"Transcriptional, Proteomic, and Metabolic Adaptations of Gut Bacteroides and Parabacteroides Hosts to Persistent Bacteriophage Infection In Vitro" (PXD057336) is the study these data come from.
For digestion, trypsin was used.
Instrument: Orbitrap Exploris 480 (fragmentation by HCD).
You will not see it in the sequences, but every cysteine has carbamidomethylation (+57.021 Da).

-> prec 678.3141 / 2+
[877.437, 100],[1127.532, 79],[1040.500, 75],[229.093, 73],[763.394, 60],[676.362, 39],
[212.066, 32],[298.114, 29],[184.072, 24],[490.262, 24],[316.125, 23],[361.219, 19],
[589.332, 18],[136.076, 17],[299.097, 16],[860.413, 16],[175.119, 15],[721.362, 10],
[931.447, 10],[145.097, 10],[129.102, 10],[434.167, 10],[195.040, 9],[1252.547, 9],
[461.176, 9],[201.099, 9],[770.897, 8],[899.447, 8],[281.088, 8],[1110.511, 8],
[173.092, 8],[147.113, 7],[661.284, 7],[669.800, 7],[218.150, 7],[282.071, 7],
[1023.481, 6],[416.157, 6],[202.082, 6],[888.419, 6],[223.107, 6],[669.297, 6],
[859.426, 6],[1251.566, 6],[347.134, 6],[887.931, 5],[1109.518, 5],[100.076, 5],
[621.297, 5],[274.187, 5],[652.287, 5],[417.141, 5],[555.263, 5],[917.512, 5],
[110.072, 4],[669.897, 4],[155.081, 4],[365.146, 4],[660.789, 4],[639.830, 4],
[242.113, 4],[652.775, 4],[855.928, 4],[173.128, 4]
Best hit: NNSYNSSVESVR
P(correct): 0.99
PTMs: none; Theoretical neutral mass: 1354.6113 Da; Mass error: +1.7 ppm; Matched intensity: 77%; Bonds covered: 11 of 11; Observed mass: 1354.614 Da
Peaks accounted for:
[877.437, 100] <y8>,[1127.532, 79] <y10>,[1040.500, 75] <y9>,[229.093, 73] <b2>,[763.394, 60] <y7>,[676.362, 39] <y6>,
[212.066, 32] <b2-NH3>,[298.114, 29] <b3-H2O>,[184.072, 24] <int. NS-H2O>,[490.262, 24] <y4>,[316.125, 23] <b3>,[361.219, 19] <y3>,
[589.332, 18] <y5>,[136.076, 17] <imm. Y>,[299.097, 16] <b3-NH3>,[860.413, 16] <y8-NH3>,[175.119, 15] <y1>,[721.362, 10] <unknown>,
[931.447, 10] <unknown>,[145.097, 10] <unknown>,[129.102, 10] <unknown>,[434.167, 10] <unknown>,[195.040, 9] <unknown>,[1252.547, 9] <unknown>,
[461.176, 9] <b4-H2O>,[201.099, 9] <a2>,[770.897, 8] <unknown>,[899.447, 8] <unknown>,[281.088, 8] <unknown>,[1110.511, 8] <y10-NH3>,
[173.092, 8] <unknown>,[147.113, 7] <unknown>,[661.284, 7] <unknown>,[669.800, 7] <parent-NH3^2+>,[218.150, 7] <unknown>,[282.071, 7] <unknown>,
[1023.481, 6] <y9-NH3>,[416.157, 6] <unknown>,[202.082, 6] <int. NS>,[888.419, 6] <unknown>,[223.107, 6] <unknown>,[669.297, 6] <unknown>,
[859.426, 6] <y8-H2O>,[1251.566, 6] <unknown>,[347.134, 6] <int. NSY-H2O>,[887.931, 5] <unknown>,[1109.518, 5] <y10-H2O>,[100.076, 5] <unknown>,
[621.297, 5] <y11^2+>,[274.187, 5] <y2>,[652.287, 5] <unknown>,[417.141, 5] <unknown>,[555.263, 5] <y10-H2O^2+>,[917.512, 5] <unknown>,
[110.072, 4] <unknown>,[669.897, 4] <unknown>,[155.081, 4] <unknown>,[365.146, 4] <int. NSY>,[660.789, 4] <unknown>,[639.830, 4] <unknown>,
[242.113, 4] <unknown>,[652.775, 4] <unknown>,[855.928, 4] <unknown>,[173.128, 4] <unknown>